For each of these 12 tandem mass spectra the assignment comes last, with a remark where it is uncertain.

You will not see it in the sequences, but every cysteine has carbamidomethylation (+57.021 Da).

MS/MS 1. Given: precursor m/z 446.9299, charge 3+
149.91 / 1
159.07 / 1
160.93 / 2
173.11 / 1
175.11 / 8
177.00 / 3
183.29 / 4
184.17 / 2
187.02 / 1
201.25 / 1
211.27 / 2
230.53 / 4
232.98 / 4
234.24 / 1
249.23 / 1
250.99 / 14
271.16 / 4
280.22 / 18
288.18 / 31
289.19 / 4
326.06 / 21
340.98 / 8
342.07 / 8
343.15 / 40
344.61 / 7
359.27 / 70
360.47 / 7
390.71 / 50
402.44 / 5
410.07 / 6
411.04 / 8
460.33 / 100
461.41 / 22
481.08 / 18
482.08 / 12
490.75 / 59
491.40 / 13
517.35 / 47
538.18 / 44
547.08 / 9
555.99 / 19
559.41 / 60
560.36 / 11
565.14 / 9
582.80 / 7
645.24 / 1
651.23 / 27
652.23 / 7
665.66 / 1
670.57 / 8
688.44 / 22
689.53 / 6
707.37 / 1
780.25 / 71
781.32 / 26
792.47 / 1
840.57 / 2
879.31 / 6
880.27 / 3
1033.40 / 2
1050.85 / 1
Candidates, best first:
#1 (+26.02)-ALQAAGLEVTAIR - probable, 85%
#2 something else - outside chance, 15%
Residues whose order the peaks leave open: A1-L2, Q3-A4
Annotation: 175.11 (y1+), 183.29 (a2+), 211.27 (b2+), 230.53 (y4++), 271.16 (y2-NH3+), 280.22 (y5++), 288.18 (y2+), 326.06 (b7++), 344.61 (y6++), 359.27 (y3+), 360.47 (y3+ 13C), 390.71 (b8++), 410.07 (b4+), 460.33 (y4+), 461.41 (y4+ 13C), 481.08 (b5+), 490.75 (b10++), 517.35 (b11-H2O++), 538.18 (b6+), 555.99 (y11-H2O++), 559.41 (y5+), 560.36 (y5+ 13C), 565.14 (y11++), 582.80 (b12++), 651.23 (b7+), 652.23 (b7+ 13C), 688.44 (y6+), 689.53 (y6+ 13C), 780.25 (b8+), 781.32 (b8+ 13C), 879.31 (b9+), 880.27 (b9+ 13C)

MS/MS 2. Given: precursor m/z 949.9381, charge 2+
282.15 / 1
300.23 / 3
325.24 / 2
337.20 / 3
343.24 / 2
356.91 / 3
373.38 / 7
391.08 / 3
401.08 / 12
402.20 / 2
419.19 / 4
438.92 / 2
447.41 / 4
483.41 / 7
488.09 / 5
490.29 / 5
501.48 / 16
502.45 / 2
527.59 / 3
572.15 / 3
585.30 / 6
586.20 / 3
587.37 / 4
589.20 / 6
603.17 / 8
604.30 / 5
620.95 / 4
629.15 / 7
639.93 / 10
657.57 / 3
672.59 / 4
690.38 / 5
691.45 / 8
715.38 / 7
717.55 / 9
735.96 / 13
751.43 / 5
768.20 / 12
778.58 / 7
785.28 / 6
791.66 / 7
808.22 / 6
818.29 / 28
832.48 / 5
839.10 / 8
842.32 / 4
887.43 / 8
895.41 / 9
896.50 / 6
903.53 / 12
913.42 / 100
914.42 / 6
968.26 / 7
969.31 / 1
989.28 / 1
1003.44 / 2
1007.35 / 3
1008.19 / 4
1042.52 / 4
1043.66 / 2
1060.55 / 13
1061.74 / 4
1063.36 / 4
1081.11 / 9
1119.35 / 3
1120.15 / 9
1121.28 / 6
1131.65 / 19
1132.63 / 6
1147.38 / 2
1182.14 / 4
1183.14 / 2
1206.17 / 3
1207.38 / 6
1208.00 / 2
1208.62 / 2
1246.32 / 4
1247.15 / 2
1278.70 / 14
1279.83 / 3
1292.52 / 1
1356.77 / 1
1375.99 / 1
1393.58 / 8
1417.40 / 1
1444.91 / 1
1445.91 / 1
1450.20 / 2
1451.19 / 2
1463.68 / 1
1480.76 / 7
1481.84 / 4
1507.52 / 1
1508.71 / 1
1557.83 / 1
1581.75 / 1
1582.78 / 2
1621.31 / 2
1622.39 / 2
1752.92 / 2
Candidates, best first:
#1 (+27.99)-GMTTSDFAEITTDKPEK - probable, 85%
#2 something else - outside chance, 15%
Residues whose order the peaks leave open: G1-T4, T12-D13, P15-E16
Annotation: 300.23 (b3-H2O+), 373.38 (y3+), 391.08 (a4+), 401.08 (b4-H2O+), 402.20 (b4-H2O+ 13C), 419.19 (b4+), 483.41 (y4-H2O+), 488.09 (b5-H2O+), 501.48 (y4+), 502.45 (y4+ 13C), 603.17 (b6-H2O+), 639.93 (y11++), 717.55 (y6+), 768.20 (b7+), 818.29 (y7+), 839.10 (b8+), 913.42 (y8-H2O+), 968.26 (b9+), 969.31 (b9+ 13C), 1042.52 (y9-H2O+), 1060.55 (y9+), 1061.74 (y9+ 13C), 1063.36 (b10-H2O+), 1131.65 (y10+), 1132.63 (y10+ 13C), 1278.70 (y11+), 1279.83 (y11+ 13C), 1393.58 (y12+), 1480.76 (y13+), 1481.84 (y13+ 13C), 1752.92 (b16+)

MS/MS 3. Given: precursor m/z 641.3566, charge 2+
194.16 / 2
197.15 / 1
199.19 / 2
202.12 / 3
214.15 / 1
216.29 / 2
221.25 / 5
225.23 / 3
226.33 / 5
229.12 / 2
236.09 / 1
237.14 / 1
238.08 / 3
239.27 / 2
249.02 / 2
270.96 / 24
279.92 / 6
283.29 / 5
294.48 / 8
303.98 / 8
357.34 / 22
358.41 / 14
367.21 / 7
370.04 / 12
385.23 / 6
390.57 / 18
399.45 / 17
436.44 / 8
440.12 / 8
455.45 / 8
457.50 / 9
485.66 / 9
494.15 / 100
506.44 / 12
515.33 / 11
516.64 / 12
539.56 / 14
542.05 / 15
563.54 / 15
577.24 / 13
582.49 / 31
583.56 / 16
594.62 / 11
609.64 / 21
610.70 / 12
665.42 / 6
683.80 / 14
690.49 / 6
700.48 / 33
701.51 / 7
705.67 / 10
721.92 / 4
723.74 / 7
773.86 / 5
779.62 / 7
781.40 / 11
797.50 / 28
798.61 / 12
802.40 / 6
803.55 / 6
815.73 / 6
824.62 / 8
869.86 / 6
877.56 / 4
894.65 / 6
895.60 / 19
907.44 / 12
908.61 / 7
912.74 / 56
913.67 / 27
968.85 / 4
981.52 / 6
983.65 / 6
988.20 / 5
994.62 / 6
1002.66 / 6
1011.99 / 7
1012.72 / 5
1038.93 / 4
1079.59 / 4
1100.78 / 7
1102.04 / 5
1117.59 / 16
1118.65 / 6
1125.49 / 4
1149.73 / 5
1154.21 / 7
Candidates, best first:
#1 (+27.99)-ELVDNTPKPLK - probable, 85%
#2 something else - outside chance, 15%
Residues whose order the peaks leave open: E1-L2, N5-T6, P7-K8, P9-K11
Annotation: 357.34 (y3+), 370.04 (b3+), 399.45 (y7++), 506.44 (y9++), 582.49 (y5+), 665.42 (y6-H2O+), 700.48 (b6+), 701.51 (b6+ 13C), 797.50 (b7+ or y7+), 894.65 (y8-H2O+), 895.60 (y8-NH3+), 907.44 (b8-H2O+), 912.74 (y8+), 913.67 (y8+ 13C), 1117.59 (b10-H2O+)

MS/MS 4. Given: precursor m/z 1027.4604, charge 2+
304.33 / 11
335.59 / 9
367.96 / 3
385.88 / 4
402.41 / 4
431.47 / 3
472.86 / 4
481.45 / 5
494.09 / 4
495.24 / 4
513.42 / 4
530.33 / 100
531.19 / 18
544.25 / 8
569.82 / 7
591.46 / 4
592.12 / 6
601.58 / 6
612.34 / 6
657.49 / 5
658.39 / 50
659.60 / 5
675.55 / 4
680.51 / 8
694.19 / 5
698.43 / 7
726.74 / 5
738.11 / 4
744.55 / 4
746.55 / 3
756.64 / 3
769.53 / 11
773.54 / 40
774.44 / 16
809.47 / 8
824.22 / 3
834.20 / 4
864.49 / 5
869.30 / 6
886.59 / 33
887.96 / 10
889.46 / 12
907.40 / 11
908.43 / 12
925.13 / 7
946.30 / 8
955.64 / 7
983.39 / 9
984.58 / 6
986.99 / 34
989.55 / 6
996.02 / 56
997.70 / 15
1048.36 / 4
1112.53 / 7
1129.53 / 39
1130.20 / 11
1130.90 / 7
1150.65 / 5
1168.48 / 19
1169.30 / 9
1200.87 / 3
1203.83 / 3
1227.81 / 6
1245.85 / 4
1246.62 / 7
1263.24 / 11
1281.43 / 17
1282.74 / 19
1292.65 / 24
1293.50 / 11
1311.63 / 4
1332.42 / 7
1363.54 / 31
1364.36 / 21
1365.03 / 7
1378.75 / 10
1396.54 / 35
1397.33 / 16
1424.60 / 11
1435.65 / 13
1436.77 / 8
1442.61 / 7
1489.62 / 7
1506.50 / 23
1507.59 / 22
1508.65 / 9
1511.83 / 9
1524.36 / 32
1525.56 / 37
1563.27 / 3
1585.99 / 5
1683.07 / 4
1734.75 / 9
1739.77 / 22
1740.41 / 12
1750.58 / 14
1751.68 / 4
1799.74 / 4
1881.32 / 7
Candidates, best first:
#1 (+42.01)-SGKGTAM(+15.99)AYDQIDGAPEER - probable, 85%
#2 something else - outside chance, 15%
Residues whose order the peaks leave open: S1-K3, G4-A6, D10-Q11, G14-A15, P16-E17, E18-R19
Annotation: 304.33 (y2+), 530.33 (y4+), 531.19 (y4+ 13C), 544.25 (b6+), 658.39 (y6+), 773.54 (y7+), 774.44 (y7+ 13C), 886.59 (y8+), 907.40 (b9-H2O+), 908.43 (b9-NH3+), 1112.53 (y10-NH3+), 1129.53 (y10+), 1150.65 (b11-H2O+), 1168.48 (b11+), 1169.30 (b11+ 13C), 1281.43 (b12+), 1292.65 (y11+), 1293.50 (y11+ 13C), 1363.54 (y12+), 1364.36 (y12+ 13C), 1378.75 (b13-H2O+), 1396.54 (b13+), 1435.65 (b14-H2O+), 1436.77 (b14-H2O+ 13C), 1506.50 (b15-H2O+), 1507.59 (b15-H2O+ 13C), 1739.77 (y16+), 1750.58 (b17+), 1751.68 (b17+ 13C)

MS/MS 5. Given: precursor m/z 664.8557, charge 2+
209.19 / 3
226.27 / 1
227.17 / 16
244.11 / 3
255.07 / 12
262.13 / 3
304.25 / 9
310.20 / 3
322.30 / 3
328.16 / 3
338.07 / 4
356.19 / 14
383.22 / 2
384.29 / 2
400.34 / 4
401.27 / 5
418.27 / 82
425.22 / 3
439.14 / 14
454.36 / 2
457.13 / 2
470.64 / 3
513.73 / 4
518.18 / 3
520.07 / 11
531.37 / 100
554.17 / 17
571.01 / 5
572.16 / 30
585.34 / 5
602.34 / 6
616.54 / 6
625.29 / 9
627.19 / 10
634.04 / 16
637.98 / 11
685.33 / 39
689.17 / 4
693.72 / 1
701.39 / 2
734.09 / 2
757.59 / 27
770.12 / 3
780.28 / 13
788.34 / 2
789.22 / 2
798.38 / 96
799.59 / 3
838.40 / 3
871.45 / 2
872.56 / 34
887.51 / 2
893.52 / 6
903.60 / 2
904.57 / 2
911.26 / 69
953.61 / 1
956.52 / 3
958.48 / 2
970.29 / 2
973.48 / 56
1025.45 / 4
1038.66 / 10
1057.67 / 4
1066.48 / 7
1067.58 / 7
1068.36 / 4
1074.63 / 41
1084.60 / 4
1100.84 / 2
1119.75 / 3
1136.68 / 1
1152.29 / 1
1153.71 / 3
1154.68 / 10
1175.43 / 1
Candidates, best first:
#1 (+26.02)-DLTTDLIINER - probable, 90%
Residues whose order the peaks leave open: D1-L2
Annotation: 227.17 (a2+), 255.07 (b2+), 304.25 (y2+), 328.16 (a3+), 338.07 (b3-H2O+), 356.19 (b3+), 401.27 (y3-NH3+), 418.27 (y3+), 439.14 (b4-H2O+), 457.13 (b4+), 531.37 (y4+), 554.17 (b5-H2O+), 572.16 (b5+), 685.33 (b6+), 757.59 (y6+), 780.28 (b7-H2O+), 798.38 (b7+), 872.56 (y7+), 893.52 (b8-H2O+), 911.26 (b8+), 956.52 (y8-NH3+), 973.48 (y8+), 1025.45 (b9+), 1057.67 (y9-NH3+), 1074.63 (y9+), 1136.68 (b10-H2O+), 1154.68 (b10+)

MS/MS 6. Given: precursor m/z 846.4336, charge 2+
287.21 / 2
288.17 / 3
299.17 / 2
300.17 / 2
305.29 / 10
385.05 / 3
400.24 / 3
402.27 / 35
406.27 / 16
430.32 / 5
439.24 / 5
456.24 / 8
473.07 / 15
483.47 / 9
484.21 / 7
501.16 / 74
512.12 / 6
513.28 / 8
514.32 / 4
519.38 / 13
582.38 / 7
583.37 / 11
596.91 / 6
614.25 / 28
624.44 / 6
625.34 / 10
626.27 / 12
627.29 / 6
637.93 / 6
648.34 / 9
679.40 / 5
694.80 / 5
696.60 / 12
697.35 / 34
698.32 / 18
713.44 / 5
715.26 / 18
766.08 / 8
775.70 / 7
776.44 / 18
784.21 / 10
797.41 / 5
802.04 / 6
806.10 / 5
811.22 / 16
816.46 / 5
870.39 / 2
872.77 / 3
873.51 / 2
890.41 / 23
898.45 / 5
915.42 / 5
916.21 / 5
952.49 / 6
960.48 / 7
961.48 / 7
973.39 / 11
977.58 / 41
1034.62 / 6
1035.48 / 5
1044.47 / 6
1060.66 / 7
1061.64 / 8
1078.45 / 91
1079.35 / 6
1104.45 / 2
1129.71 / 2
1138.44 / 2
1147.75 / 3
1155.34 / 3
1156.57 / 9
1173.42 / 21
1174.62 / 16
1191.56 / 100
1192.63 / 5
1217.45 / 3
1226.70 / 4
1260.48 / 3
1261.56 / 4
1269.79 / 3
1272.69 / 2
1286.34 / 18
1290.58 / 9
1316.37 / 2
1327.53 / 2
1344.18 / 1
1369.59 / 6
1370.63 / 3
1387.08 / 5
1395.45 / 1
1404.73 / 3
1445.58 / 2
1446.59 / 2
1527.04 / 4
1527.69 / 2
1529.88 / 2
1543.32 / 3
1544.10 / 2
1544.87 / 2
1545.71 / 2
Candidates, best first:
#1 (+26.02)-FNNVLTSNGAEITGTK - probable, 85%
#2 something else - outside chance, 15%
Residues whose order the peaks leave open: F1-N2, G14-T15
Annotation: 287.21 (y3-H2O+), 305.29 (y3+), 385.05 (b3-NH3+), 402.27 (b3+), 406.27 (y4+), 473.07 (a4+), 484.21 (b4-NH3+), 501.16 (b4+), 519.38 (y5+), 614.25 (b5+), 648.34 (y6+), 697.35 (b6-H2O+), 715.26 (b6+), 776.44 (y8+), 784.21 (b7-H2O+), 873.51 (y9-NH3+), 890.41 (y9+), 898.45 (b8-H2O+), 960.48 (y10-NH3+), 973.39 (b9+), 977.58 (y10+), 1044.47 (b10+), 1078.45 (y11+), 1079.35 (y11+ 13C), 1156.57 (b11-NH3+), 1173.42 (b11+), 1191.56 (y12+), 1192.63 (y12+ 13C), 1286.34 (b12+), 1290.58 (y13+), 1369.59 (b13-H2O+), 1404.73 (y14+), 1527.69 (b15-H2O+), 1545.71 (b15+)

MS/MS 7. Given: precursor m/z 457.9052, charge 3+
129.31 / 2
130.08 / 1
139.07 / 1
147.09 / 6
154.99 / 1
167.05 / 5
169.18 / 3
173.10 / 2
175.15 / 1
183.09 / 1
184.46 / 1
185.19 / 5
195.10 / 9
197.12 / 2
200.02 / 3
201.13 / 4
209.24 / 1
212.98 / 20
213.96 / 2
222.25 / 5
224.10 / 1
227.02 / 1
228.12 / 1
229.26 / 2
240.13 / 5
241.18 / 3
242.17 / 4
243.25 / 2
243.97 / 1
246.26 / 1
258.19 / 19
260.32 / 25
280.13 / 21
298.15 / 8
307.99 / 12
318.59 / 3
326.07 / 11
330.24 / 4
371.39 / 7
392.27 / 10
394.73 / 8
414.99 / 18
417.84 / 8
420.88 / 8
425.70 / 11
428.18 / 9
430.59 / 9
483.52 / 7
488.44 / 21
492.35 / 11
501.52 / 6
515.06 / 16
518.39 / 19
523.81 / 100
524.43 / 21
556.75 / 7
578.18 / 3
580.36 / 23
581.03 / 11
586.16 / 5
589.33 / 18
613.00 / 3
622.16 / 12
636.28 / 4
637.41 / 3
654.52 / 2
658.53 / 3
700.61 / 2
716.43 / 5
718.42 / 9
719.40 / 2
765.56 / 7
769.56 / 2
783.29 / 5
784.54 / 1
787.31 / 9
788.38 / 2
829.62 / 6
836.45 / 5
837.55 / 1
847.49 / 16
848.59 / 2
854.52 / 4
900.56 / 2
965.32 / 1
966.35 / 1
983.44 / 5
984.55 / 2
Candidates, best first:
#1 (+26.02)-EGIAKEEAEELK - probable, 85%
#2 something else - outside chance, 15%
Residues whose order the peaks leave open: E1-G2
Annotation: 147.09 (y1+), 185.19 (a2+), 195.10 (b2-H2O+ or y3++), 212.98 (b2+), 260.32 (y2+), 298.15 (a3+), 326.07 (b3+ or y8+++), 392.27 (b7++), 428.18 (b8++), 488.44 (y8++), 492.35 (b9++), 515.06 (y9-H2O++), 518.39 (y4+), 523.81 (y9++), 580.36 (y10++), 589.33 (y5+), 654.52 (b6+), 718.42 (y6+), 719.40 (y6+ 13C), 783.29 (b7+), 836.45 (b8-H2O+), 837.55 (b8-H2O+ 13C), 847.49 (y7+), 848.59 (y7+ 13C), 854.52 (b8+), 983.44 (b9+), 984.55 (b9+ 13C)

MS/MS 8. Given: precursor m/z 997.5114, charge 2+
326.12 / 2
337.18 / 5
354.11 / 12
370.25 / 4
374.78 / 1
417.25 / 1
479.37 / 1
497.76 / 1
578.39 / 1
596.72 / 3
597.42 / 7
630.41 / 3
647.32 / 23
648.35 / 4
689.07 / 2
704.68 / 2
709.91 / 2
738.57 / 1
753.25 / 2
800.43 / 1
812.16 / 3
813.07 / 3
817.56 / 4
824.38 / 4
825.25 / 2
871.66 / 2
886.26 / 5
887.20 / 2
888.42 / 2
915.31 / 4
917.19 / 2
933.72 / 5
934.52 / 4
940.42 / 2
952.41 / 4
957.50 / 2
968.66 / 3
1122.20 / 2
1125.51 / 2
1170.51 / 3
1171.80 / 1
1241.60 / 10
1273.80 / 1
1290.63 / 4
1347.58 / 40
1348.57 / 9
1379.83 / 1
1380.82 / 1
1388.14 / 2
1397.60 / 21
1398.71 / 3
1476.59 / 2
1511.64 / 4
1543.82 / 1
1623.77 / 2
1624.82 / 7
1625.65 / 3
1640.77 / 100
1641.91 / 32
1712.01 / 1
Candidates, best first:
#1 ANPAPPVGPALGQAGVNIM(+15.99)GF - secure, 99%
Residues whose order the peaks leave open: A1-A4, P5-V7, P9-G12, G15-V16, M19-F21
Annotation: 326.12 (a4+), 337.18 (b4-NH3+), 354.11 (b4+), 370.25 (y3+), 630.41 (b7-NH3+), 647.32 (b7+), 648.35 (b7+ 13C), 824.38 (y8+), 825.25 (y8+ 13C), 952.41 (y9+), 957.50 (a11+), 1170.51 (b13+), 1241.60 (b14+), 1290.63 (y13+), 1347.58 (y14+), 1348.57 (y14+ 13C), 1397.60 (b16+), 1398.71 (b16+ 13C), 1511.64 (b17+), 1623.77 (y17-NH3+), 1624.82 (b18+), 1625.65 (b18+ 13C), 1640.77 (y17+), 1641.91 (y17+ 13C)

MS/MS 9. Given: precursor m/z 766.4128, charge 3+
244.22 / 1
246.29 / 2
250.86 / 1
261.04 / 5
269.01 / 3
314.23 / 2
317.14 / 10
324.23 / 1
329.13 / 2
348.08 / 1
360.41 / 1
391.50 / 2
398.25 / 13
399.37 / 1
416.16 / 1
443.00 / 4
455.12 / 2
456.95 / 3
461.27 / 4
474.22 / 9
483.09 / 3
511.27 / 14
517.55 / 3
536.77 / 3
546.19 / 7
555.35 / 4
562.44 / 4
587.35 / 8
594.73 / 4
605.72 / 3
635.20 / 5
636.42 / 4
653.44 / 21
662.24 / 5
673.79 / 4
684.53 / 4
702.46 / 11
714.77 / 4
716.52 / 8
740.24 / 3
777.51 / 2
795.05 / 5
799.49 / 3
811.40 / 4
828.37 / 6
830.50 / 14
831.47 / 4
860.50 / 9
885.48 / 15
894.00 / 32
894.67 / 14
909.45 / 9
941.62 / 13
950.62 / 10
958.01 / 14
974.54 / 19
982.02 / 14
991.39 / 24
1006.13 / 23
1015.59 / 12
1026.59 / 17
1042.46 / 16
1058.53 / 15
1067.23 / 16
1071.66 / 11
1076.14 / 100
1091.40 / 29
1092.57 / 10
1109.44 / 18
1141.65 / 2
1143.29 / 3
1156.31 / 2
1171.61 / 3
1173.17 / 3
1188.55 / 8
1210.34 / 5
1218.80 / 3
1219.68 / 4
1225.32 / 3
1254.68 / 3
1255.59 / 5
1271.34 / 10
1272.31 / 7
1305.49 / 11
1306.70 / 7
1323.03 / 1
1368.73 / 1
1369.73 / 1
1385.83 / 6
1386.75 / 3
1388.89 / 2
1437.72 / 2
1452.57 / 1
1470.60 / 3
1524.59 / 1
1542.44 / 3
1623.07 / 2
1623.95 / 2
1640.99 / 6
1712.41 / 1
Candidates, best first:
#1 (+42.01)-LLEIPSDVTVTLNDNNTVAVK - probable, 85%
#2 something else - outside chance, 15%
Residues whose order the peaks leave open: P5-V8, T9-V10, T11-L12, D14-V18
Annotation: 269.01 (b2+), 317.14 (y3+), 398.25 (b3+), 399.37 (b3+ 13C), 511.27 (b4+), 555.35 (b10++), 594.73 (y11++), 653.44 (b12-H2O++), 860.50 (y8+), 894.00 (y17++), 909.45 (b8+), 941.62 (b17++ or y18-H2O++), 950.62 (y18++), 974.54 (y9+), 982.02 (b18-H2O++), 991.39 (b18++), 1006.13 (y19-H2O++), 1026.59 (b19++), 1067.23 (b20-H2O++), 1071.66 (y20++), 1076.14 (b20++), 1109.44 (b10+), 1171.61 (y11-NH3+), 1188.55 (y11+), 1388.89 (y13+), 1437.72 (b13+)

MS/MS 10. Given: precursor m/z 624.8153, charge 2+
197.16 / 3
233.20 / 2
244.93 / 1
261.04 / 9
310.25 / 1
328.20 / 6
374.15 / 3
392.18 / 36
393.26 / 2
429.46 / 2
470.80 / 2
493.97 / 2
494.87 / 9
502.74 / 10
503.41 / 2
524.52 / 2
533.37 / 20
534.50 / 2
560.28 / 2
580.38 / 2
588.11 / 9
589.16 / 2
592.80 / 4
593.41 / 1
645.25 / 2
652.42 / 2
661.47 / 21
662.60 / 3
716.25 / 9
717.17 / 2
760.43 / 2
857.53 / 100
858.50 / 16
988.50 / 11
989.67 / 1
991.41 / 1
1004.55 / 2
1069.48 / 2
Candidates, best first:
#1 M(+15.99)IMPVGAPNFR - probable, 85%
#2 MIM(+15.99)PVGAPNFR - outside chance, 15%
Residues whose order the peaks leave open: M1-I2, P4-V5, G6-A7, P8-R11
Annotation (first sequence): 233.20 (a2+), 261.04 (b2+), 374.15 (b3-H2O+), 392.18 (b3+), 393.26 (b3+ 13C), 429.46 (y8++), 494.87 (y9++), 533.37 (y4+), 534.50 (y4+ 13C), 560.28 (a5+), 588.11 (b5+), 589.16 (b5+ 13C), 661.47 (y6+), 662.60 (y6+ 13C), 716.25 (b7+), 717.17 (b7+ 13C), 857.53 (y8+), 858.50 (y8+ 13C), 988.50 (y9+), 989.67 (y9+ 13C)

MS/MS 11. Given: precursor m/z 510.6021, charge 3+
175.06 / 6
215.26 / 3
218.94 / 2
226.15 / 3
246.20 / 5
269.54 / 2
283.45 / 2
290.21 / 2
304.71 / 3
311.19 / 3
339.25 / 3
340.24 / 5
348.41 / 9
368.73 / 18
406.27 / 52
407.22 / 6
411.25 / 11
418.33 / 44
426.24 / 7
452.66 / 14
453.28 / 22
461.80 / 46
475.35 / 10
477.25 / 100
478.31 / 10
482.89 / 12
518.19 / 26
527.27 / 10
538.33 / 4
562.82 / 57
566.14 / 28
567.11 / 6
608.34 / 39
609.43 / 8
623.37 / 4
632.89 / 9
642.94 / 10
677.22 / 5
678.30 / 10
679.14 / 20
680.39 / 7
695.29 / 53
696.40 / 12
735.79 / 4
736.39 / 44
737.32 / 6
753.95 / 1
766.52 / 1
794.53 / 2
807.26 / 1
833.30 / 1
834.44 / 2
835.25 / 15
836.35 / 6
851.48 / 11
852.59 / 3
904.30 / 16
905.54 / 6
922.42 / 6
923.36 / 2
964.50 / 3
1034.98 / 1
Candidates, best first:
#1 (+26.02)-LGANAILGVSMACAR - uncertain, 45%
#2 something else - uncertain, 55%
Annotation: 175.06 (y1+), 246.20 (y2+), 304.71 (y5++), 340.24 (b7++), 348.41 (y6++), 368.73 (b8++), 406.27 (y3+), 407.22 (y3+ 13C), 418.33 (b9++), 426.24 (y8++), 453.28 (b5+), 461.80 (b10++), 477.25 (y4+), 478.31 (y4+ 13C), 482.89 (y9++), 527.27 (b11++), 538.33 (a6+), 562.82 (b12++), 608.34 (y5+), 609.43 (y5+ 13C), 642.94 (b13++), 677.22 (y6-H2O+), 678.30 (b14++ or y6-NH3+), 695.29 (y6+), 696.40 (y6+ 13C), 736.39 (b8+), 737.32 (b8+ 13C), 794.53 (y7+), 851.48 (y8+), 852.59 (y8+ 13C), 922.42 (b10+), 923.36 (b10+ 13C), 964.50 (y9+)

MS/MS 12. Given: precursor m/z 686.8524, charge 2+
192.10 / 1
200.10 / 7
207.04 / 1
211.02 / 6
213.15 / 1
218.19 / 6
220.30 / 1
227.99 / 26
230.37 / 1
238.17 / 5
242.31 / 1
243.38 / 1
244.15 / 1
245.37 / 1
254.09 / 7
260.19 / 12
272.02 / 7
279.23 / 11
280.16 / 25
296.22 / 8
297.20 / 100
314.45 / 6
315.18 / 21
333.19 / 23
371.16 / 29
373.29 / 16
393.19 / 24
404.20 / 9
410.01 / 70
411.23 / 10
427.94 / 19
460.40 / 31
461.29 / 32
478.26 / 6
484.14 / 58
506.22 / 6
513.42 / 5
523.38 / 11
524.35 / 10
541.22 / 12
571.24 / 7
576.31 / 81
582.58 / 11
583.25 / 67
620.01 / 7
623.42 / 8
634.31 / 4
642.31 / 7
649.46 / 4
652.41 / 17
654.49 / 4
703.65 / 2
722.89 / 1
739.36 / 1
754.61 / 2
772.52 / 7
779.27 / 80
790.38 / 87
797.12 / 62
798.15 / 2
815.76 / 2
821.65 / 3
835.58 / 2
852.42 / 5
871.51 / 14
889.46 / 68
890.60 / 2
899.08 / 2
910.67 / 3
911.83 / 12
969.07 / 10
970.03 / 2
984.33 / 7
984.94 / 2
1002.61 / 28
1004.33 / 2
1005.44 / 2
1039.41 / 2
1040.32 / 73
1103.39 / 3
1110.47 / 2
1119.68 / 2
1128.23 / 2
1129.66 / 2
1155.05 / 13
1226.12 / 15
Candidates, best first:
#1 (+27.99)-DQVIVTIDGADAK - probable, 90%
Residues whose order the peaks leave open: D1-Q2, T6-I7, A12-K13
Annotation: 200.10 (y2-H2O+), 218.19 (y2+), 254.09 (b2-H2O+), 272.02 (b2+), 315.18 (y3-H2O+), 333.19 (y3+), 371.16 (b3+), 404.20 (y4+), 461.29 (y5+), 484.14 (b4+), 576.31 (y6+), 583.25 (b5+), 772.52 (y8-H2O+), 790.38 (y8+), 871.51 (y9-H2O+), 889.46 (y9+), 890.60 (y9+ 13C), 1002.61 (y10+), 1040.32 (b10+)

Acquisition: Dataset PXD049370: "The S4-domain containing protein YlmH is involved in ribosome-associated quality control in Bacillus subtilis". The origin of the sample is Bacillus subtilis subsp. subtilis str. 168. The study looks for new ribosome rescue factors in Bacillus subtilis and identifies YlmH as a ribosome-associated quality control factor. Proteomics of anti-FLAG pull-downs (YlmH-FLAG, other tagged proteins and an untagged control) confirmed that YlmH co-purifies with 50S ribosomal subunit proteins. The peptides result from digestion with trypsin. Data acquired on Q Exactive Plus. Expect fragment mass errors of up to 0.5 m/z.